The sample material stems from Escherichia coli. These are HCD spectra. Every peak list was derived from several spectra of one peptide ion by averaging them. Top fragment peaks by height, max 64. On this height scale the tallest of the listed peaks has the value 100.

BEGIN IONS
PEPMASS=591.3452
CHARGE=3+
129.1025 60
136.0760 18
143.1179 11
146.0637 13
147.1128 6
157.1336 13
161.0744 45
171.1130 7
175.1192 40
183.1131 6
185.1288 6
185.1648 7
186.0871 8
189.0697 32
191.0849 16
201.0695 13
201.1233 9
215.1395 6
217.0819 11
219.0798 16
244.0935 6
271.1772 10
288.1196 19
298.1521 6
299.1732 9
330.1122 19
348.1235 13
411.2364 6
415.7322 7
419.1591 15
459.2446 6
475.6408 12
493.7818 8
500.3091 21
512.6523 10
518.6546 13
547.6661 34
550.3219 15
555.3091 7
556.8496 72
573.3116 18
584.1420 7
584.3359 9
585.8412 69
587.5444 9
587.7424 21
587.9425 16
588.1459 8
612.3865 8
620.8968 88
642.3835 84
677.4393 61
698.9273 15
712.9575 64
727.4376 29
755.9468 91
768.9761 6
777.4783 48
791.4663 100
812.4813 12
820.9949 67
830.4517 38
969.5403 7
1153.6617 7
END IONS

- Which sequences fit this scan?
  {"MSEALKILNNIRTLR": "99%"}

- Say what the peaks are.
  y1 (175.1192), y8^2 (500.3091), y9^2 (556.8496), y10^2 (620.8968), y11^2 (677.4393), y12^2 (712.9575), y12^3 (475.6408), y13^2 (777.4783), y13^3 (518.6546), y14^2 (820.9949), y14^3 (547.6661), b2 (219.0798), b3 (348.1235), b4 (419.1591), y2-NH3 (271.1772), y10-NH3^2 (612.3865), y14-NH3^2 (812.4813), b2-H2O (201.0695), b3-H2O (330.1122), a2 (191.0849), internal-SEA (288.1196)